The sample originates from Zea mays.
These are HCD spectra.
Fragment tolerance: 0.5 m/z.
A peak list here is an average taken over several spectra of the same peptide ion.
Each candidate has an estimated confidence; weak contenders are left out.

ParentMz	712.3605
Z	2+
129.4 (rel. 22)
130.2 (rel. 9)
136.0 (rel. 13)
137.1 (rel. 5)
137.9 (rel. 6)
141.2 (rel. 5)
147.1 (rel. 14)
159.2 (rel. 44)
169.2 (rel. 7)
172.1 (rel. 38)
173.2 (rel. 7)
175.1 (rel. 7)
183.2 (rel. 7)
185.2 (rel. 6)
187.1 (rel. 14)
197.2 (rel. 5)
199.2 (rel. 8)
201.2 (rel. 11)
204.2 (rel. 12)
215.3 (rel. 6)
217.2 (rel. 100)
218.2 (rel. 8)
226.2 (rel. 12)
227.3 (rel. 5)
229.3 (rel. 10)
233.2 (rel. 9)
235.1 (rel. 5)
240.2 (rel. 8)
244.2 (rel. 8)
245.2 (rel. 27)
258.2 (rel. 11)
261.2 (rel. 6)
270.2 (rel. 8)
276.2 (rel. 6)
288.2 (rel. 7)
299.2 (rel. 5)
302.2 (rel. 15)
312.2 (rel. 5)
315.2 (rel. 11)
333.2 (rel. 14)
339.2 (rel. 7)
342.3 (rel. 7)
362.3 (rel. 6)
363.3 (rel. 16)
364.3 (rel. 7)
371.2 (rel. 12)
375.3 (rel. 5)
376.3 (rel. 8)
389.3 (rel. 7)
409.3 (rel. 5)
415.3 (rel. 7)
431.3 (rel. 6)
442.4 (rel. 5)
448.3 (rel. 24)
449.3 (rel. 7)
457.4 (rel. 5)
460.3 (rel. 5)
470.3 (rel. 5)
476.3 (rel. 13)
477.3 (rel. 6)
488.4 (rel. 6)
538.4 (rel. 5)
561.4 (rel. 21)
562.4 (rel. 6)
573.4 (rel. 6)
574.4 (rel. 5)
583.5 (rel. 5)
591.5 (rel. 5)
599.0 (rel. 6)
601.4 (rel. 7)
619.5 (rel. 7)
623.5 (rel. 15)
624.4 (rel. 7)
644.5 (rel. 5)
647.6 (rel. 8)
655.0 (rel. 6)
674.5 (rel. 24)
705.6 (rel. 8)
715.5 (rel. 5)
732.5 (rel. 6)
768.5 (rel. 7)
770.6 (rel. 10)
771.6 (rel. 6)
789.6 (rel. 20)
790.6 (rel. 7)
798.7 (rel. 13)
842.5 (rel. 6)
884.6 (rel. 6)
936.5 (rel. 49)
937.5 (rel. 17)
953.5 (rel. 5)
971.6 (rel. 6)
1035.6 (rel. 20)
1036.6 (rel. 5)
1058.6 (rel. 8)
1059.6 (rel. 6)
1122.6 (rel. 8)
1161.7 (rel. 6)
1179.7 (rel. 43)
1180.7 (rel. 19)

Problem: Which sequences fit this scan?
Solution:
1. MLGSVFDILDEGK | 99%

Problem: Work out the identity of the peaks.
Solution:
147.1 → y_1+
187.1 → y_2-NH3+
204.2 → y_2+
217.2 → a_2+
245.2 → b_2+
302.2 → b_3+
315.2 → y_3-H2O+
333.2 → y_3+
371.2 → b_4-H2O+
389.3 → b_4+
431.3 → y_4-NH3+
448.3 → y_4+
449.3 → y_4+ M+1
460.3 → a_5+
470.3 → b_5-H2O+
488.4 → b_5+
561.4 → y_5+
562.4 → y_5+ M+1
674.5 → y_6+
732.5 → b_7-H2O+
789.6 → y_7+
790.6 → y_7+ M+1
936.5 → y_8+
937.5 → y_8+ M+1
1035.6 → y_9+
1036.6 → y_9+ M+1
1122.6 → y_10+
1161.7 → y_11-H2O+
1179.7 → y_11+
1180.7 → y_11+ M+1

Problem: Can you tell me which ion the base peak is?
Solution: m/z 217.2 = a_2+; the first 2 residues (ML), charge 1+, minus CO.

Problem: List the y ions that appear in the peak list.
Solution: y1, y2, y3, y4, y5, y6, y7, y8, y9, y10 and y11.